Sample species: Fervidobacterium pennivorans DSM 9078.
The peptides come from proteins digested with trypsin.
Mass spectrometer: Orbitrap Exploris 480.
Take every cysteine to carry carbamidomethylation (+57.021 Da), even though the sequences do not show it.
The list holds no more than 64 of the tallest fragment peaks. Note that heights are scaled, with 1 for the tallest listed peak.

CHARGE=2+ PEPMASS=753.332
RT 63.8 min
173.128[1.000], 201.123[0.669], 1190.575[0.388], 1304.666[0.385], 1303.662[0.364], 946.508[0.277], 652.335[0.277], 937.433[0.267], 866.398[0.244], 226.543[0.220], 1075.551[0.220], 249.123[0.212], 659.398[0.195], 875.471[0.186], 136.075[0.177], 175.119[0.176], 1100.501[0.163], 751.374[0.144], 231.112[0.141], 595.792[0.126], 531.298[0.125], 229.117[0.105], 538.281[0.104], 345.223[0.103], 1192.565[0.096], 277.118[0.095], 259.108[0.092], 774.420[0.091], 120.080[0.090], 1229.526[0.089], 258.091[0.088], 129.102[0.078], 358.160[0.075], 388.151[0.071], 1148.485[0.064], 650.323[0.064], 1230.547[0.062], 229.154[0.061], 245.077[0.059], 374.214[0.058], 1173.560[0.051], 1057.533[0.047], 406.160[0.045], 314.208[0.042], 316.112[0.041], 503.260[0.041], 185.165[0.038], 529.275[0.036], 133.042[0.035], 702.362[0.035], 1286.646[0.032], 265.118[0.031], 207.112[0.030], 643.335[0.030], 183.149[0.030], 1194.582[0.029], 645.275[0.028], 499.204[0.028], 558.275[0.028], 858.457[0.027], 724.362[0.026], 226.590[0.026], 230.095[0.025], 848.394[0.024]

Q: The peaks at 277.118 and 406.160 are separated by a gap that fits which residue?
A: The residue matching the gap of 129.042 is glutamate (E), residue mass 129.043.

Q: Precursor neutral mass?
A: Multiplying (m/z − 1.00728) by 2 gives a neutral mass of 1504.649 Da.

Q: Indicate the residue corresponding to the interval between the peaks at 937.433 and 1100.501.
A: The spacing comes out at 163.068. That corresponds to tyrosine (Y), residue mass 163.063.

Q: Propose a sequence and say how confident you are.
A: EFEYADTFEQAR
Chance of being right: 99%

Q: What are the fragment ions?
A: y_1 (175.119), y_3 (374.214), y_4 (503.260), y_5 (650.323), y_6 (751.374), y_7 (866.398), y_8 (937.433), y_9 (1100.501), b_2 (277.118), b_3 (406.160), y_7-18 (848.394), b_2-18 (259.108), b_3-18 (388.151), a_2 (249.123), imm. F (120.080), imm. Y (136.075)

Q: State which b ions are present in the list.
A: b2 and b3.

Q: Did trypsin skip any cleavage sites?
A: No missed sites.

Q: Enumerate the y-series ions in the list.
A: y1, y3, y4, y5, y6, y7, y8 and y9.